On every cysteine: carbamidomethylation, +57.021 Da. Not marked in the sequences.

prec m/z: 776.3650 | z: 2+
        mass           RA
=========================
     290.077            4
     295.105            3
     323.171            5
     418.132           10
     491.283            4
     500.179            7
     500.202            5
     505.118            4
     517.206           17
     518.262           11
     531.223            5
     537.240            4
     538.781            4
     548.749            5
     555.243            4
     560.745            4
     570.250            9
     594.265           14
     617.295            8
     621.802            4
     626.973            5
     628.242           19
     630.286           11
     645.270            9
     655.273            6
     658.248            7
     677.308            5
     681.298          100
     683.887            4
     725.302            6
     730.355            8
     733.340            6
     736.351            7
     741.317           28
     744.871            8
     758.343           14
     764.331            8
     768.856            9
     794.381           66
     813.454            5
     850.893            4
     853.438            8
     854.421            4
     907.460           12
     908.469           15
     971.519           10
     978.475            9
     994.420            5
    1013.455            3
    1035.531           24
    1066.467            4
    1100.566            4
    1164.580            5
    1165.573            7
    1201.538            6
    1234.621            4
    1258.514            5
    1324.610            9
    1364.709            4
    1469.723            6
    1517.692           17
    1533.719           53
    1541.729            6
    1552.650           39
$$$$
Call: QVCEQLISGQM[Oxidation]SR (99%)
Modified residues: oxidation on M11
Elemental formula: C61H106N20O23S2
Calculated mass: 1550.7181 Da
Error: -1.7 ppm
Intensity explained: 53%
Cleavages seen: 8 of 12
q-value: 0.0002
Protein match: Collagen alpha-1(XII) chain (Col12a1, Q60847)
Organism: Mus musculus
Neutral mass: 1550.715 Da
Order taken from the database: Q1-V2, Q10-R13
Matched peaks: 681.298 = y6, 794.381 = y7, 741.317 = b6-NH3, 1035.531 = y9, 628.242 = b5-NH3, 517.206 = b4, 594.265 = y5, 758.343 = b6, 907.460 = y8, 518.262 = y9^2, 971.519 = y9-CH4SO, 645.270 = b5, 1324.610 = y11, 730.355 = a6, 853.438 = b7-H2O, 617.295 = y6-CH4SO, 500.179 = b4-NH3, 1164.580 = y10, 531.223 = internal CEQL, 1100.566 = y10-CH4SO, 537.240 = y4, 854.421 = b7-NH3

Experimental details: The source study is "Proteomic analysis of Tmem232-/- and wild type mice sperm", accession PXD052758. Sample organism: Mus musculus. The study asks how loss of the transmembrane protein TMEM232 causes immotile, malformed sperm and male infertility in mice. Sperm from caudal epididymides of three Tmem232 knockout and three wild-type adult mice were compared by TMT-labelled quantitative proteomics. Sample details: material: sperm from caudal epididymis; time: 8 weeks old; multiplexed genotypes: Tmem232 knockout and wild type. Digestion was done with trypsin. MS instrument: timsTOF Pro. The software merged each recognised isotope cluster into one peak at charge 1.